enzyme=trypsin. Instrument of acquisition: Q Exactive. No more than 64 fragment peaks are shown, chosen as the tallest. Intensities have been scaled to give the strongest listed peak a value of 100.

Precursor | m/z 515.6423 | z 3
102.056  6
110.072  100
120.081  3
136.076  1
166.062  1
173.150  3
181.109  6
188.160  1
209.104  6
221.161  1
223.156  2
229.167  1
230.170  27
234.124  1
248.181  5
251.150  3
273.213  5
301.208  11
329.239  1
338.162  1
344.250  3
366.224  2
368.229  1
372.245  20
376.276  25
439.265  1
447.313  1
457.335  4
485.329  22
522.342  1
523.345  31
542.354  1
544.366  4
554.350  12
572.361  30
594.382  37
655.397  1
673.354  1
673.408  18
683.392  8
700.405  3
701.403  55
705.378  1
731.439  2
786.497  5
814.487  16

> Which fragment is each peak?
376.276 -> y1 +K(+229.16); 523.345 -> y2 +F; 594.382 -> y3 +A; 731.439 -> y4 +H; 366.224 -> y4(2+); 301.208 -> b1 +(+229.16)-A; 372.245 -> b2 +A; 485.329 -> b3 +L; 572.361 -> b4 +S; 701.403 -> b5 +E; 814.487 -> b6 +L; 554.350 -> b4-H2O; 683.392 -> b5-H2O; 273.213 -> a1; 344.250 -> a2; 457.335 -> a3; 544.366 -> a4; 673.408 -> a5; 786.497 -> a6; 181.109 -> HA-CO internal; 209.104 -> HA internal; 223.156 -> LH-CO internal; 251.150 -> LH internal; 102.056 -> Imm-E; 110.072 -> Imm-H; 120.081 -> Imm-F; 230.170 -> cleaved tag

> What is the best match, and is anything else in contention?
{"(+229.16)-AALSELHAFK(+229.16)": "99%"}

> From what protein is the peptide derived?
Hemoglobin subunit alpha (hbaa1, Q90487), residues 83 to 92 (not unique: other genes encoding it, 1).

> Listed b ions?
b1, b2, b3, b4, b5 and b6.

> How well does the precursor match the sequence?
The m/z should be 515.6449 in theory, so the error is -5.0 ppm.